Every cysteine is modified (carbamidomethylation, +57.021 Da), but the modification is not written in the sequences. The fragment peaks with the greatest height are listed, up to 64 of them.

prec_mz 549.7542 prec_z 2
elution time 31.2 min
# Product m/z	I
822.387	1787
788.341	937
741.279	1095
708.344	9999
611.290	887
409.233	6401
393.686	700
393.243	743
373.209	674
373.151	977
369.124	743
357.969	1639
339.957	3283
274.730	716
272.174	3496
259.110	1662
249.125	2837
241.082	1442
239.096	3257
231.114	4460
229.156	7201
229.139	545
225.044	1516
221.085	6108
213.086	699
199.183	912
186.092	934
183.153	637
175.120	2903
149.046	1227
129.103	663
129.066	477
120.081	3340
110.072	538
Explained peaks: imm. H (110.072); imm. F (120.081); y1 (175.120); a2 (249.125); b2-H2O (259.110); y2 (272.174); b3-H2O (373.151); y3 (409.233); y5 (611.290); y6 (708.344); y7 (822.387)
Match: EFNPSDHPR (almost certain)
Modified residues: none | Elemental formula: C47H67N15O16 | Share of listed intensity explained: 46%

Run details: Biological source: Homo sapiens. Fragmentation method: HCD.